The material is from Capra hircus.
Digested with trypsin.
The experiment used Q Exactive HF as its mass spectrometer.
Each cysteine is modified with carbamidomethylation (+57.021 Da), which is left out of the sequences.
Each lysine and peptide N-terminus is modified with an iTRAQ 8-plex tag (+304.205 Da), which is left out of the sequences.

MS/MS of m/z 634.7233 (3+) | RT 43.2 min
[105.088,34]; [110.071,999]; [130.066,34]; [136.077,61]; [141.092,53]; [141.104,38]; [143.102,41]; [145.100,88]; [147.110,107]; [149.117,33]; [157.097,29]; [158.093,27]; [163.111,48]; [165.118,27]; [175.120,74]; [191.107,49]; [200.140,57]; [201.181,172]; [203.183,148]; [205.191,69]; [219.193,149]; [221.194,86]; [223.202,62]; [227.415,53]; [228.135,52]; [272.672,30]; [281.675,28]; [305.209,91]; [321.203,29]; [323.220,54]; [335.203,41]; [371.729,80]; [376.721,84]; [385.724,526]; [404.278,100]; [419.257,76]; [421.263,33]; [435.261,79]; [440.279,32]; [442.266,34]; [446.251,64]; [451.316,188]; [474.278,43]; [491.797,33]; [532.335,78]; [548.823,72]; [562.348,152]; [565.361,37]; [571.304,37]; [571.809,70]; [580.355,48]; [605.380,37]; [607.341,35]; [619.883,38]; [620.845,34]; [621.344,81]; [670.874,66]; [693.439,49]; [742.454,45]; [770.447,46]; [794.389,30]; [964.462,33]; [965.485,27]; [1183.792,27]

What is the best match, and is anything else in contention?
VSAAHVINIIEK (prob. 99%)

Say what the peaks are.
y1 451.32
y2 580.36
y3 693.44
b1 404.28
b3 562.35
b5 770.45
b5(2+) 385.72
b6(2+) 435.26
b7(2+) 491.80
b8(2+) 548.82
y2-18(2+) 281.68
b5-18(2+) 376.72
internal IN-28 200.14
internal IN 228.14
Imm-H 110.07
whole tag 305.21

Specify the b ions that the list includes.
b1, b3, b5, b6, b7 and b8.